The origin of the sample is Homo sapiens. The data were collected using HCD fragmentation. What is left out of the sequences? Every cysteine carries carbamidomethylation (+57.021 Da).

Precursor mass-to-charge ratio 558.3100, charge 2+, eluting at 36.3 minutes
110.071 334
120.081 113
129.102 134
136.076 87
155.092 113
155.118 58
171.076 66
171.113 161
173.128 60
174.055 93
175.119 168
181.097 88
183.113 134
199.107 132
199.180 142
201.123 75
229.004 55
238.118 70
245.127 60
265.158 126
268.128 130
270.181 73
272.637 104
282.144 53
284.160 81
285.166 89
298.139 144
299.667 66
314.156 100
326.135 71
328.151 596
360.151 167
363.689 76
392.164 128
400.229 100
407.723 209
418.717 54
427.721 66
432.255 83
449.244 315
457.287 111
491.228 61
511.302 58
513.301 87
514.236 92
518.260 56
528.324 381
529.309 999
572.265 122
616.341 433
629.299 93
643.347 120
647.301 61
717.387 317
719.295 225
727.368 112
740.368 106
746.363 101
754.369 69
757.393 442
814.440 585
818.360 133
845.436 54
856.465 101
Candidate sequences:
1) ISTPTSPGSLR (90%)
Modified residues: none
Formula: C47H82N14O17
Error: +6.5 ppm
Matched intensity: 37%
Backbone bonds with an ion: 7 of 10
Ion assignments: y1+ (175.119) | y4+ (432.255) | y5+ (529.309) | y5++ (265.158) | y6+ (616.341) | y7+ (717.387) | y8+ (814.440) | y8++ (407.723) | b2+ (201.123) | y5-H2O+ (511.302) | y6-H2O++ (299.667) | y9-H2O++ (449.244) | b2-H2O+ (183.113) | b3-H2O+ (284.160) | a2+ (173.128)